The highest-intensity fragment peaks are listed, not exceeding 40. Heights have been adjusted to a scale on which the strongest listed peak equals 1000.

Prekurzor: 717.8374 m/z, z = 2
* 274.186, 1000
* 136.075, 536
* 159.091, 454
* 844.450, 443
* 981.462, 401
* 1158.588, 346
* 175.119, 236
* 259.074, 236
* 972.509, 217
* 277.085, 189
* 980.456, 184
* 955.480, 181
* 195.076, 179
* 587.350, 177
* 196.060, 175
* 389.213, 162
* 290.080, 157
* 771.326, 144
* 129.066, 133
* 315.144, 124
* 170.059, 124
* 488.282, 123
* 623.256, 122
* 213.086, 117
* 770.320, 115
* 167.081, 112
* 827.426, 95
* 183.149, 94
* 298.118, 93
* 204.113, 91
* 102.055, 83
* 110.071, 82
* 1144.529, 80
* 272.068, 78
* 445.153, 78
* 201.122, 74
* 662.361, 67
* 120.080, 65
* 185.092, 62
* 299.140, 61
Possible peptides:
1. EM[+15.9949]WQQEVVDVR	0.99
Chemical formula: C61H95N17O21S; Theoretical neutral mass: 1433.6609 Da; Source protein: phosphoenolpyruvate carboxykinase (GTP) (MEDL_62346, A0A8S3VAP4); Precursor neutral mass: 1433.660 Da
Peak assignments: a1 102.06; imm. W 159.09; y1 175.12; b2-CH4SO 213.09; b2-H2O 259.07; y2 274.19; b2 277.09; internal WQ 315.14; y3 389.21; b3-H2O 445.15; y4 488.28; y5 587.35; y7-NH3 827.43; y7 844.45; y8-NH3 955.48; y8 972.51; y9 1158.59

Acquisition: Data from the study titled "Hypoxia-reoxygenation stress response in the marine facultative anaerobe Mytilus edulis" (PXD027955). The material is from Mytilus edulis. Sample details: material: digestive gland mitochondria; extract: phosphoprotein enrichment; treatment: normoxic control. enzyme=trypsin. Acquired on Q Exactive.